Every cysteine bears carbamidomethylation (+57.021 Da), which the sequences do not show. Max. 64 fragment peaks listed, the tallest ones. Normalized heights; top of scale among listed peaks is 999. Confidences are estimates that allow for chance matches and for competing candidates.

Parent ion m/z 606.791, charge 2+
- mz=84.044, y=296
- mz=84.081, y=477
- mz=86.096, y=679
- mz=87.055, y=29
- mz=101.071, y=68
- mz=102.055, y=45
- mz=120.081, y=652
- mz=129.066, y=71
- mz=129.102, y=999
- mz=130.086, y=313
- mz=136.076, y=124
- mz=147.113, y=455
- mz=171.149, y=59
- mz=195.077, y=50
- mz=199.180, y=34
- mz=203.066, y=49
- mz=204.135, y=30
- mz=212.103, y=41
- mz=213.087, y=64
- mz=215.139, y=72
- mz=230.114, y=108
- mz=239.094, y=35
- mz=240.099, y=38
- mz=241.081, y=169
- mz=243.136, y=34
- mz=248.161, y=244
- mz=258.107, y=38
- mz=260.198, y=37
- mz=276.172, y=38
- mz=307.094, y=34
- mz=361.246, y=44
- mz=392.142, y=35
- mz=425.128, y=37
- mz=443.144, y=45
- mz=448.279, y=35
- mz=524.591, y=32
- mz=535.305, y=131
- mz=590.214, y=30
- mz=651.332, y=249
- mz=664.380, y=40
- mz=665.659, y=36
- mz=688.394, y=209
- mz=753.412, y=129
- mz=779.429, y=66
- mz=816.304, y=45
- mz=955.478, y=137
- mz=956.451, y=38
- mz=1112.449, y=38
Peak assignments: 147.113 y1+ +K | 248.161 y2+ +T | 361.246 y3+ +I | 448.279 y4+ +S | 535.305 y5+ +S | 753.412 y7+ +FA | 955.478 y9+ +SD | 258.107 b2+ +QE | 129.102 y1-H2O+ | 130.086 y1-NH3+ | 240.099 b2-H2O+ | 241.081 b2-NH3+ | 443.144 b4-NH3+ | 590.214 b5-NH3+ | 101.071 a1+ | 230.114 a2+ | 203.066 internal SD | 215.139 internal IT | 84.044 E-H2O immonium | 84.081 K-NH3 immonium | 86.096 L/I immonium | 102.055 E immonium | 120.081 F immonium
Best match: QESDFASSITK
Confidence: 99%
Modifications: none
Chemical formula: C51H81N13O21
Monoisotopic mass: 1211.5670 Da
Share of listed intensity explained: 78%
Order not shown by the fragments: Q1-E2, S3-D4, F5-A6

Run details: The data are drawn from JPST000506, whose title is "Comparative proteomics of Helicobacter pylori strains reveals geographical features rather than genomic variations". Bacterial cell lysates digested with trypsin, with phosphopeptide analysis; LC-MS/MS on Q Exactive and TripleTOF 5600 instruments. Sample conditions: organism: Helicobacter pylori. The protease used was trypsin.